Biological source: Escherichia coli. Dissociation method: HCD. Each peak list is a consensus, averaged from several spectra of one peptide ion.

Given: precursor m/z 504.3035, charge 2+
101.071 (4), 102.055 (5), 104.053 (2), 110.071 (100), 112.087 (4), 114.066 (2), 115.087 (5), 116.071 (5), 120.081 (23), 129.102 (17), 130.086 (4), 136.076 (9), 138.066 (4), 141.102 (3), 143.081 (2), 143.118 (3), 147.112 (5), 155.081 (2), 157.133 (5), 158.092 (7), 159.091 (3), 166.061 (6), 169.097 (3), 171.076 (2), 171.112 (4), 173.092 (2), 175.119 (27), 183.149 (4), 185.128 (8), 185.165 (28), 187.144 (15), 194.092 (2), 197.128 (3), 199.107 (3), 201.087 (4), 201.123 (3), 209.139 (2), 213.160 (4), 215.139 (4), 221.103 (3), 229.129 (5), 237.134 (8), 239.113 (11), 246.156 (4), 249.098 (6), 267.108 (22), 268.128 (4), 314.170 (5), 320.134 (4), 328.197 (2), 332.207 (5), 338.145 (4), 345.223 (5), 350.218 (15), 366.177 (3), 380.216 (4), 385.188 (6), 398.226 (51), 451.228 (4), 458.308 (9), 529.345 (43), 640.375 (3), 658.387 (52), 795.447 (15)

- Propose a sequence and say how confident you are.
  LVHEALVAR - 99%

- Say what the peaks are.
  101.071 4 unknown
102.055 5 imm E
104.053 2 unknown
110.071 100 imm H
112.087 4 imm R-17
114.066 2 unknown
115.087 5 unknown
116.071 5 unknown
120.081 23 unknown
129.102 17 unknown
130.086 4 unknown
136.076 9 unknown
138.066 4 unknown
141.102 3 unknown
143.081 2 unknown
143.118 3 int. VA-28
147.112 5 unknown
155.081 2 unknown
157.133 5 int. AL-28
158.092 7 y1-17
159.091 3 unknown
166.061 6 unknown
169.097 3 unknown
171.076 2 unknown
171.112 4 int. VA
173.092 2 int. EA-28
175.119 27 y1
183.149 4 unknown
185.128 8 int. AL
185.165 28 a2
187.144 15 unknown
194.092 2 unknown
197.128 3 unknown
199.107 3 unknown
201.087 4 int. EA
201.123 3 unknown
209.139 2 int. VH-28
213.160 4 b2
215.139 4 unknown
221.103 3 unknown
229.129 5 y2-17
237.134 8 int. VH
239.113 11 int. HE-28
246.156 4 y2
249.098 6 int. HE-18
267.108 22 int. HE
268.128 4 unknown
314.170 5 int. EAL
320.134 4 int. HEA-18
328.197 2 y3-17
332.207 5 unknown
338.145 4 int. HEA
345.223 5 y3
350.218 15 b3
366.177 3 int. VHE
380.216 4 unknown
385.188 6 unknown
398.226 51 y7^2+
451.228 4 int. HEAL
458.308 9 y4
529.345 43 y5
640.375 3 y6-18
658.387 52 y6
795.447 15 y7

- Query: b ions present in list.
  b2 and b3.

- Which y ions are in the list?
  y1, y2, y3, y4, y5, y6 and y7.

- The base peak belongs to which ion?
  The signal at m/z 110.071 corresponds to imm H, namely the immonium ion of histidine.

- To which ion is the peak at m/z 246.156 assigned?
  At m/z 246.156: y2, corresponding to the last 2 residues (AR), charge 1+.